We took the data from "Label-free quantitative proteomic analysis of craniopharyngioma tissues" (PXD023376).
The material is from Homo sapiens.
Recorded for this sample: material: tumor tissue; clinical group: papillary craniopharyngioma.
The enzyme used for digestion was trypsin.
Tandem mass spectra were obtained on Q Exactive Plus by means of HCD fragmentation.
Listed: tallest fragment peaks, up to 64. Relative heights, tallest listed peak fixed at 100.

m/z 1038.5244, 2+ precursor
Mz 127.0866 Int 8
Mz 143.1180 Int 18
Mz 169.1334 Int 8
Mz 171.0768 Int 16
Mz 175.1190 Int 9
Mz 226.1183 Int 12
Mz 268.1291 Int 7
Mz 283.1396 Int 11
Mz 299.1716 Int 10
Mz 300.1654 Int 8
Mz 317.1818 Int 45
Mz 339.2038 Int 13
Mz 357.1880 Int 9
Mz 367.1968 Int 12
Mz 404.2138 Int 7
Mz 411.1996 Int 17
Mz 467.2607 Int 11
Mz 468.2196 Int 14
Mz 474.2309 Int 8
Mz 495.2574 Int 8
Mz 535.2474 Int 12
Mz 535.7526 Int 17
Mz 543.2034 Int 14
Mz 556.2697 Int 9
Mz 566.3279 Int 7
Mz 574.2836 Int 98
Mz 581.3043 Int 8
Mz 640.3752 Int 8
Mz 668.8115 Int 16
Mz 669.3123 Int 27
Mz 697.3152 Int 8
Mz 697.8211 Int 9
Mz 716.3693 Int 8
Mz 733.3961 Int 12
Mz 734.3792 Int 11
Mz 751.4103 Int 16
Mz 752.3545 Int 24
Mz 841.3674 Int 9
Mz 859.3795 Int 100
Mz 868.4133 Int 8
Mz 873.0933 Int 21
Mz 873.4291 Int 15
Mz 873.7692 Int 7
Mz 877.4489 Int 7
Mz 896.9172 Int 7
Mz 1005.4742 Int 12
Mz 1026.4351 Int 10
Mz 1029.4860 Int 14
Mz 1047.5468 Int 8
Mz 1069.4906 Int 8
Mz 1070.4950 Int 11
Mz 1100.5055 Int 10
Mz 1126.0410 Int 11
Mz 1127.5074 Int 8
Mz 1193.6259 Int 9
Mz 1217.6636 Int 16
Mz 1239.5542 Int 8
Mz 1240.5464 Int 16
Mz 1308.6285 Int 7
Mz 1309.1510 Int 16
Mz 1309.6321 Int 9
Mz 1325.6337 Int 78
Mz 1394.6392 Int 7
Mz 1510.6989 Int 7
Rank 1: GLLGPQGQPGAAGIP[+15.9949]GDP[+15.9949]GSP[+15.9949]GK [weak]
Ion assignments:
Mz 127.0866 Int 8 ?
Mz 143.1180 Int 18 a2
Mz 169.1334 Int 8 ?
Mz 171.0768 Int 16 int. P[+15.9949]G
Mz 175.1190 Int 9 ?
Mz 226.1183 Int 12 int. PQ
Mz 268.1291 Int 7 ?
Mz 283.1396 Int 11 int. GPQ
Mz 299.1716 Int 10 y3-H2O
Mz 300.1654 Int 8 ?
Mz 317.1818 Int 45 y3
Mz 339.2038 Int 13 ?
Mz 357.1880 Int 9 ?
Mz 367.1968 Int 12 ?
Mz 404.2138 Int 7 y4
Mz 411.1996 Int 17 int. PQGQ
Mz 467.2607 Int 11 int. PGAAGI
Mz 468.2196 Int 14 ?
Mz 474.2309 Int 8 ?
Mz 495.2574 Int 8 ?
Mz 535.2474 Int 12 ?
Mz 535.7526 Int 17 ?
Mz 543.2034 Int 14 int. P[+15.9949]GDP[+15.9949]GS
Mz 556.2697 Int 9 y6-H2O
Mz 566.3279 Int 7 b6
Mz 574.2836 Int 98 y6
Mz 581.3043 Int 8 ?
Mz 640.3752 Int 8 ?
Mz 668.8115 Int 16 ?
Mz 669.3123 Int 27 ?
Mz 697.3152 Int 8 ?
Mz 697.8211 Int 9 ?
Mz 716.3693 Int 8 ?
Mz 733.3961 Int 12 b8-H2O
Mz 734.3792 Int 11 b8-NH3
Mz 751.4103 Int 16 b8
Mz 752.3545 Int 24 ?
Mz 841.3674 Int 9 y9-H2O
Mz 859.3795 Int 100 y9
Mz 868.4133 Int 8 y19++
Mz 873.0933 Int 21 ?
Mz 873.4291 Int 15 ?
Mz 873.7692 Int 7 ?
Mz 877.4489 Int 7 ?
Mz 896.9172 Int 7 y20++
Mz 1005.4742 Int 12 ?
Mz 1026.4351 Int 10 ?
Mz 1029.4860 Int 14 y11
Mz 1047.5468 Int 8 ?
Mz 1069.4906 Int 8 ?
Mz 1070.4950 Int 11 ?
Mz 1100.5055 Int 10 ?
Mz 1126.0410 Int 11 ?
Mz 1127.5074 Int 8 ?
Mz 1193.6259 Int 9 ?
Mz 1217.6636 Int 16 b14
Mz 1239.5542 Int 8 ?
Mz 1240.5464 Int 16 ?
Mz 1308.6285 Int 7 ?
Mz 1309.1510 Int 16 ?
Mz 1309.6321 Int 9 ?
Mz 1325.6337 Int 78 y15
Mz 1394.6392 Int 7 ?
Mz 1510.6989 Int 7 y17